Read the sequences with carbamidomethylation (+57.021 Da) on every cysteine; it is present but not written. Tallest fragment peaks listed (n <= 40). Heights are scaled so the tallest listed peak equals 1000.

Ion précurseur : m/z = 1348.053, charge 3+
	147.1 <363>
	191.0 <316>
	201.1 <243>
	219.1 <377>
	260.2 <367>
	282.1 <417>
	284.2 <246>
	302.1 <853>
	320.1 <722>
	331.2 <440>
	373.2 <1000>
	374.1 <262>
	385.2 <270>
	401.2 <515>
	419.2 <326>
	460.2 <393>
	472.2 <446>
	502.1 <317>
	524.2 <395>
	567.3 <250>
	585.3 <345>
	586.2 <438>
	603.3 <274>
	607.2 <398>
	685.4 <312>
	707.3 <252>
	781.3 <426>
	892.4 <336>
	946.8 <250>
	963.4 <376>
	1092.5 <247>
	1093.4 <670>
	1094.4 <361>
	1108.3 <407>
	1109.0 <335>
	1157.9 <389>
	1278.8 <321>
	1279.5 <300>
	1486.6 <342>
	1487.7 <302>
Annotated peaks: y1 = 147.1 | y2 = 260.2 | y3 = 331.2 | y4 = 460.2 | y5 = 607.2 | y8 = 892.4 | y9 = 963.4 | y10 = 1092.5 | y14 = 1486.6 | b2 = 219.1 | b3 = 320.1 | b4 = 419.2 | b10 = 1093.4 | b20 2+ = 1108.3 | b21 2+ = 1157.9 | b23 2+ = 1278.8 | b26 3+ = 946.8 | b3-H2O = 302.1 | b4-H2O = 401.2 | a2 = 191.0 | b2-H2O or b4-H2O 2+ = 201.1 | y11 2+ or b6-H2O = 603.3 | b10 13C = 1094.4 | y14 13C = 1487.7
Candidate peptides:
1) SMTVTTMGQRPTKPLPFQVNVIEPAILEAGEVFEAIK (0.90)
Calculated mass: 4041.1319 Da; Explained intensity: 61%; Backbone bonds with an ion: 16 of 36; Source protein: Uncharacterized protein (SPN3US_0263, G5DF06); Protein's organism: Salmonella phage; Stretches of unproven order: S1-M2, T5-R10, P11-N20, I22-E23, P24-I26, G30-V32

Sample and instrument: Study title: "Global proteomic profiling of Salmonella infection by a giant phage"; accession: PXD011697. Organism of origin: Salmonella phage SPN3US. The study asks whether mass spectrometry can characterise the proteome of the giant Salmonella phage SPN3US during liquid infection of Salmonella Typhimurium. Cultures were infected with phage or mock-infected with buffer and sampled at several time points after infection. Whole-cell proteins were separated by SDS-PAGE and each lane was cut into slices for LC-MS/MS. Conditions of this sample: material: cells; medium: M9CA medium with glucose. Peptides were produced with trypsin as the protease. Mass spectrometer used: Orbitrap Fusion Lumos. Fragment masses are of low resolution, good to about 0.5 m/z.